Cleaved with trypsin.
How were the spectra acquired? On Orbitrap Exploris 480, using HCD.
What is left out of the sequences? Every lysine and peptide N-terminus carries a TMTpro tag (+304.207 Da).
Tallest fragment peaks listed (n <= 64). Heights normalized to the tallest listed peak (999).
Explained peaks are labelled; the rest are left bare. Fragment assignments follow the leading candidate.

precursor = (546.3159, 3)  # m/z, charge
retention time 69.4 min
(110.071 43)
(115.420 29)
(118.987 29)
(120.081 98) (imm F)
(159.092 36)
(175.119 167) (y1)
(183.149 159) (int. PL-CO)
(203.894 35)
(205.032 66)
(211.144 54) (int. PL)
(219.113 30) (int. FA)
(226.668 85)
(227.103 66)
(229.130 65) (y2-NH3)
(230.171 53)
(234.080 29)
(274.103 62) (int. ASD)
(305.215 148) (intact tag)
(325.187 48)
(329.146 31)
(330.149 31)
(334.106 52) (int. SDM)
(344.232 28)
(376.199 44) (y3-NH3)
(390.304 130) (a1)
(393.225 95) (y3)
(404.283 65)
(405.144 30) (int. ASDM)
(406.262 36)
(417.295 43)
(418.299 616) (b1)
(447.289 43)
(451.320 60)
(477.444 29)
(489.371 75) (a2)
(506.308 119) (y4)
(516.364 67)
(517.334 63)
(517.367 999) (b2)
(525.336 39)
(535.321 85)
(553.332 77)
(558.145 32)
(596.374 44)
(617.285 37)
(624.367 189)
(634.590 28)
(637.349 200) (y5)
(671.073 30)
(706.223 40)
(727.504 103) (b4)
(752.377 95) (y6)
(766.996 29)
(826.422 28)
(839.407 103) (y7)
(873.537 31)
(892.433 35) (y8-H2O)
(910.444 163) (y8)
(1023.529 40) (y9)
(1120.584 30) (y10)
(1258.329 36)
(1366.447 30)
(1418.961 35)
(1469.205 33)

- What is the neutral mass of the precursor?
  1635.926 Da, where the mass equals 3 times (m/z − 1.00728).

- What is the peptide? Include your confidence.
  LVPLASDMIFAR
Confidence: high, 99%

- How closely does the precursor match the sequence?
  Taking 546.3187 as the calculated m/z, the error equals -5.1 ppm.

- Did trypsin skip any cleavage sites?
  Zero missed sites.

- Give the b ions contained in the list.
  b1, b2 and b4.